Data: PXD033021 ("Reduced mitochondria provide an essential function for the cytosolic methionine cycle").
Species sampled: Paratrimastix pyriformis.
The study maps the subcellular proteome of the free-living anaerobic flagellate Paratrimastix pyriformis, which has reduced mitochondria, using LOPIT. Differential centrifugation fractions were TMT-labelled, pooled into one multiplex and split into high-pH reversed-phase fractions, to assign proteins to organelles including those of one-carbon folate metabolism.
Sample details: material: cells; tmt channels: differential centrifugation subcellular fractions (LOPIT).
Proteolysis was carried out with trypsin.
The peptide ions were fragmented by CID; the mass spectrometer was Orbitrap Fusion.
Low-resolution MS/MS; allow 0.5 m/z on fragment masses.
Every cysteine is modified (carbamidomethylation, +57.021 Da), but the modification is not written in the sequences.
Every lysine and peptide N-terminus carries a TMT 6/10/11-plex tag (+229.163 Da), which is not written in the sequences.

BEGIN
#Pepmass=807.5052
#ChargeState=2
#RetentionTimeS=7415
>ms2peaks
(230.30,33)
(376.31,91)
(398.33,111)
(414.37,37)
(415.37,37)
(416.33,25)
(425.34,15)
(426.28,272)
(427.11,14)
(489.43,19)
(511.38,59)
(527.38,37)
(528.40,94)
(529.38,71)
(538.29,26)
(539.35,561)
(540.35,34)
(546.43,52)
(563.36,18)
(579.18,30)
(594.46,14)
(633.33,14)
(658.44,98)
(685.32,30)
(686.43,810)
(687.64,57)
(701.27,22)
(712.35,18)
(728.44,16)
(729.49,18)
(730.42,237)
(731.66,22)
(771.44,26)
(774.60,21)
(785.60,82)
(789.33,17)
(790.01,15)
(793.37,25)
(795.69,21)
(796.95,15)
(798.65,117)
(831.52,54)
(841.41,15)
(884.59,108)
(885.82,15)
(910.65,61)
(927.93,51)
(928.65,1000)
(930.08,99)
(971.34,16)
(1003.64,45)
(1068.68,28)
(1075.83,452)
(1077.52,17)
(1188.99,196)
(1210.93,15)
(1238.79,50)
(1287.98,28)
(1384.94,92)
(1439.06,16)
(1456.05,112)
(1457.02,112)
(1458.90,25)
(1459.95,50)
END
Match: PVLFPTPSGLK
Confidence: near certain
Modifications: only the fixed ones | Calculated mass: 1612.9958 Da | Precursor error: +0.0 ppm | Cleavages seen: 8 of 10 | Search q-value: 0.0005 | From protein: protein disulfide-isomerase (PAPYR_2003, A0ABQ8UVN5) | Protein positions: 199-209 | Protein's organism: Paratrimastix pyriformis | Measured neutral mass: 1612.996 Da | Residues whose order the peaks leave open: P1-V2, P7-S8
Fragment ions: {"y1": 376.31, "a2": 398.33, "b2": 426.28, "b2 13C": 427.11, "y2": 489.43, "a3": 511.38, "y3-H2O": 528.40, "y8^2+": 538.29, "b3": 539.35, "b3 13C": 540.35, "y3": 546.43, "a4": 658.44, "b4": 686.43, "y5": 730.42, "precursor-H2O^2+": 798.65, "y6": 831.52, "b6": 884.59, "y7-H2O": 910.65, "y7": 928.65, "b8": 1068.68, "y8": 1075.83, "b10": 1238.79}